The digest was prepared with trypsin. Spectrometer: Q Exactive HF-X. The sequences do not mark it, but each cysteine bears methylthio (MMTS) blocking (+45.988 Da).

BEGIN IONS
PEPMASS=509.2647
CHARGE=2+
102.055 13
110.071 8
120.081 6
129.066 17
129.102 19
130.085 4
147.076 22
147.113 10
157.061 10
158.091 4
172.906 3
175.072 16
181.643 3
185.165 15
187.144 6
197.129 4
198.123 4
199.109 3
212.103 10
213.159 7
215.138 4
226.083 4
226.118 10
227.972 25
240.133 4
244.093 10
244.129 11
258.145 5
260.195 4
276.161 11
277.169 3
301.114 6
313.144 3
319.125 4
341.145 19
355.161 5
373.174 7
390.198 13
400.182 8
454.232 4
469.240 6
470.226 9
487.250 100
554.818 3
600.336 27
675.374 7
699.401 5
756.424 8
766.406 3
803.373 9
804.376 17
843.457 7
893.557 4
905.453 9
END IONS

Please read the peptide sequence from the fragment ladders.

With m/z 509.2647 and charge 2+, the precursor has a neutral mass of 1016.515 Da.

Start at 19.018 (water plus a proton) and follow the y series from the C-terminus:
y1 147.113: +128.095 = K
y3 390.198: +243.085 = a mass that would fit D + Q, or E + N, or G + W
y4 487.250: +97.052 = P
y5 600.336: +113.086 = L/I
y6 699.401: +99.065 = V
y7 756.424: +57.023 = G
y8 843.457: +87.033 = S
Intact peptide (MH+) less the final y ion: 174.07 = a gap consistent with S + S

We read the b series from the N-terminus, starting from a proton (1.007):
b2 175.072: +174.065 = a gap consistent with S + S
b4 319.125: +144.053 = a mass that would fit G + S

These steps get as far as [gap 174.065]SGVLP[gap 243.085]K, leaving the gaps open. Leu and Ile weigh the same, so both are written L.

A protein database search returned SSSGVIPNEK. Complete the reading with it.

174.065: SS, 174.064 by calculation
243.085: NE, 243.086 by calculation
Its calculated mass is 1016.514 Da, and the precursor gives 1016.515.

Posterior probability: 99%
What each peak is:
  487.25 y4
  600.34 y5
  147.08 a2
  341.15 int PNE
  129.10 y1-H2O
  175.07 b2
  185.17 int VI-CO
  390.20 y3
  102.06 Imm-E
  244.13 int SGV
  157.06 b2-H2O
  212.10 int PN
  244.09 b3-H2O
  147.11 y1
  226.12 int SGV-H2O
  470.23 y4-NH3
  756.42 y7
  400.18 b5-H2O
  213.16 int VI
  843.46 y8
  373.17 y3-NH3
  469.24 y4-H2O
  301.11 b4-H2O
  258.15 y2-H2O
  699.40 y6
  454.23 int IPNE
  130.09 y1-NH3
  319.13 b4